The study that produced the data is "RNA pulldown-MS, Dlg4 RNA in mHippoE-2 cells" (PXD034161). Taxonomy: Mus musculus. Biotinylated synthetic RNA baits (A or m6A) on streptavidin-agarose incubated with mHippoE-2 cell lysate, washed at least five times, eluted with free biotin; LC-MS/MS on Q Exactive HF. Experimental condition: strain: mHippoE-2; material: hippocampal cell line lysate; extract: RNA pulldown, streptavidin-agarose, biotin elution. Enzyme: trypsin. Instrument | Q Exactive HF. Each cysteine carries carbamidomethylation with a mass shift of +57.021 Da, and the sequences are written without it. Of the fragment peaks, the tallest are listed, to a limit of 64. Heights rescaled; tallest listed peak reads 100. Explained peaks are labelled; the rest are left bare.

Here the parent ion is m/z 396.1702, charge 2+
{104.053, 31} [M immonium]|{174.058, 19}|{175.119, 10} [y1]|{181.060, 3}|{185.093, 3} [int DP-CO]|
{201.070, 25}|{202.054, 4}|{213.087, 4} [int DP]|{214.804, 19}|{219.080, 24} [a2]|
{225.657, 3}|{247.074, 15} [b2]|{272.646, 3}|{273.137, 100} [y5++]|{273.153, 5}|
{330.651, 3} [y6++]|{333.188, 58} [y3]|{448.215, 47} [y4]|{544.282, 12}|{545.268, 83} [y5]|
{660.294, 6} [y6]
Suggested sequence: MDPN[Deamidated]TGR
How sure: secure, 99%
Mods: deamidation on N4
Chemical formula: C30H50N10O13S
Matched intensity: 80%
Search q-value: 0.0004
Neutral mass: 790.326 Da